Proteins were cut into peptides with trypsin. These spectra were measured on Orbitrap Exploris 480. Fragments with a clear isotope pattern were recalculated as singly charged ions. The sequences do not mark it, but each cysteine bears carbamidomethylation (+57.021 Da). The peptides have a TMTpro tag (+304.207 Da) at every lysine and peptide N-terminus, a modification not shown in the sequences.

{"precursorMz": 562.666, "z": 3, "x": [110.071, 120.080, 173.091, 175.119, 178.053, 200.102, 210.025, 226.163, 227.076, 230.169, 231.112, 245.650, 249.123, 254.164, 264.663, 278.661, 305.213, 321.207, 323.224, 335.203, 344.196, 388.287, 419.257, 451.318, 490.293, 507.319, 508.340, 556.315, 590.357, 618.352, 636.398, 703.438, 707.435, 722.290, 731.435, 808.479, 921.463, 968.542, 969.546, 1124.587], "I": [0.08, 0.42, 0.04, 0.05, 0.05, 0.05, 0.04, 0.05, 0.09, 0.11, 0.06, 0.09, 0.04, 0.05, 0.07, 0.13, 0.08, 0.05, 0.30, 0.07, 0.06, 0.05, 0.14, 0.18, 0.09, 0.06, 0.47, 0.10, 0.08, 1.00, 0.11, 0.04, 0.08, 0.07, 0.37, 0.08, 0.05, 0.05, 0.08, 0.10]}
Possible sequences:
1. NAQIFTAQGK, probability 99%
Mods: only the fixed ones
Share of listed intensity explained: 65%
Peptide ends: one end was not made by the enzyme
Ion assignments: immonium F at 120.080, internal TA at 173.091, internal AQ at 200.102, y1++ at 226.163, internal FT-H2O at 231.112, internal FT at 249.123, tag ion at 305.213, b1+ at 419.257, y1+ at 451.318, b2+ at 490.293, y2+ at 508.340, a3+ at 590.357, b3+ at 618.352, y3+ at 636.398, a4+ at 703.438, y4+ at 707.435, b4+ at 731.435, y5+ at 808.479